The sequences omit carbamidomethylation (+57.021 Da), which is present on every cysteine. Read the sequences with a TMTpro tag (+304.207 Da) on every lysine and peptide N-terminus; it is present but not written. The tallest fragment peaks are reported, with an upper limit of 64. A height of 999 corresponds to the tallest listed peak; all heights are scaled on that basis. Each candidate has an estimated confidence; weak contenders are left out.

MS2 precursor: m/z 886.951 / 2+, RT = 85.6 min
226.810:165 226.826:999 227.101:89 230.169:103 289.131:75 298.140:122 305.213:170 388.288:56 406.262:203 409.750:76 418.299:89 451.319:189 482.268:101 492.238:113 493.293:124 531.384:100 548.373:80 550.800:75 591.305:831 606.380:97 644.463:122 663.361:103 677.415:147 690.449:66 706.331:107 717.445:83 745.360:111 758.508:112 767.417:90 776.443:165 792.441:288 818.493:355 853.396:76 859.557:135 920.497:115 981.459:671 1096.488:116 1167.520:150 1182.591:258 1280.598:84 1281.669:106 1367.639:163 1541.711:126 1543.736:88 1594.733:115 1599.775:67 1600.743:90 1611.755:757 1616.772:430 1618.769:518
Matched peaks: 492.238 y3 +WMR, 591.305 y4 +V, 706.331 y5 +D, 853.396 y6 +F, 981.459 y7 +Q, 1096.488 y8 +D, 1167.520 y9 +A, 1280.598 y10 +L, 1367.639 y11 +S, 406.262 b1 +T, 493.293 b2 +S, 606.380 b3 +L, 677.415 b4 +A, 792.441 b5 +D, 920.497 b6 +Q, 1182.591 b8 +FD, 1281.669 b9 +V, 289.131 y2-NH3, 305.213 whole tag
Call: TSLADQFDVWMR
Est. probability: 0.99
Modifications: only the fixed ones; Chemical formula: C73[13C]7H122N18[15N]2O23S; Calculated mass: 1771.8888 Da; Cleavages seen: 9 of 11; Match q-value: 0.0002; Organism: Bdellovibrio bacteriovorus; Stretches of unproven order: W10-R12

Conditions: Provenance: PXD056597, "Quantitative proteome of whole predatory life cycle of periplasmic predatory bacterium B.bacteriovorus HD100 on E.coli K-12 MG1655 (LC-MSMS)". organism=Bdellovibrio bacteriovorus HD100. Experimental condition: strain: HD100 and K-12 MG1655; material: cell pellet; genotype: wild type; medium: Ca/HEPES buffer. Protease used: trypsin. MS used: Orbitrap Fusion Lumos.